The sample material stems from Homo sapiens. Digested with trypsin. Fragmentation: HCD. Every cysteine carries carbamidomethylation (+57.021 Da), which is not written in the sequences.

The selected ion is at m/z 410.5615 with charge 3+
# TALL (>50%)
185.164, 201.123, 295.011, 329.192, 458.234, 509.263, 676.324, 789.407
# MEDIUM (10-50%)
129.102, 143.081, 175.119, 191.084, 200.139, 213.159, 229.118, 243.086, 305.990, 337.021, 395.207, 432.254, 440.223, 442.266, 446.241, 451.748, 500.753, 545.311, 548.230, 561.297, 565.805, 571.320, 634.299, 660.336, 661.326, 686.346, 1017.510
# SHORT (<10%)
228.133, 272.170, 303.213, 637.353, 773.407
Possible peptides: {"VIN[Deamidated]LIDEERK": "near certain"}
PTMs: deamidation on N3; Monoisotopic mass: 1228.6663 Da; Precursor error: -3.0 ppm; Backbone bonds with an ion: 8 of 9; Protein match: Thioredoxin domain-containing protein 3 (NME8, Q8N427); Organism: Homo sapiens; Measured neutral mass: 1228.663 Da; Order taken from the database: R9-K10
Annotated peaks: 129.102 -> y1-18, 185.164 -> a2, 201.123 -> internal IN[Deamidated]-28, 213.159 -> b2, 229.118 -> internal IN[Deamidated], 303.213 -> y2, 395.207 -> y6(2+), 432.254 -> y3, 451.748 -> y7(2+), 500.753 -> y8-17(2+), 509.263 -> y8(2+), 561.297 -> y4, 565.805 -> y9(2+), 676.324 -> y5, 789.407 -> y6, 1017.510 -> y8